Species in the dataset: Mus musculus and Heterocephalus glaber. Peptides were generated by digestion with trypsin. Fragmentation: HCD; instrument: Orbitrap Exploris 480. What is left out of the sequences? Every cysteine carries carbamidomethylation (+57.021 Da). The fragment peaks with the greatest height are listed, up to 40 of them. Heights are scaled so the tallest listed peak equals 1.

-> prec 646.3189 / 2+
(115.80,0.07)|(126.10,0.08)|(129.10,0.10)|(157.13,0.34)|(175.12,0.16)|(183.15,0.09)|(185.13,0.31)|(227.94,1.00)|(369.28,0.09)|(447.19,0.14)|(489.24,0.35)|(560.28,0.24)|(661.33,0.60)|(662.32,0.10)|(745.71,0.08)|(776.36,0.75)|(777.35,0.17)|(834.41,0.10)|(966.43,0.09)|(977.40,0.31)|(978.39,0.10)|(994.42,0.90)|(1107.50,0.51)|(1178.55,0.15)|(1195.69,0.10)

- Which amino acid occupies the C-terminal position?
  R, arginine.

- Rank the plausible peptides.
  LAIW[Dioxidation]DTAGQER
ID confidence: fairly high

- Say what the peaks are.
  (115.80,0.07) unknown|(126.10,0.08) unknown|(129.10,0.10) unknown|(157.13,0.34) a2|(175.12,0.16) y1|(183.15,0.09) unknown|(185.13,0.31) b2|(227.94,1.00) unknown|(369.28,0.09) unknown|(447.19,0.14) internal IW[Dioxidation]D|(489.24,0.35) y4|(560.28,0.24) y5|(661.33,0.60) y6|(662.32,0.10) unknown|(745.71,0.08) unknown|(776.36,0.75) y7|(777.35,0.17) unknown|(834.41,0.10) unknown|(966.43,0.09) unknown|(977.40,0.31) y8-NH3|(978.39,0.10) unknown|(994.42,0.90) y8|(1107.50,0.51) y9|(1178.55,0.15) y10|(1195.69,0.10) unknown

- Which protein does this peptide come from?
  Ras-related protein Rab-21 (Rab21, P35282, Mus musculus), residues 68 to 78 (other genes whose proteins hold it: 4).

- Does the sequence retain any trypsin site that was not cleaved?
  The peptide contains none.

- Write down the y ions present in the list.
  y1, y4, y5, y6, y7, y8, y9 and y10.

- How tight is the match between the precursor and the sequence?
  The calculated m/z is 646.3175, so the error is +2.2 ppm.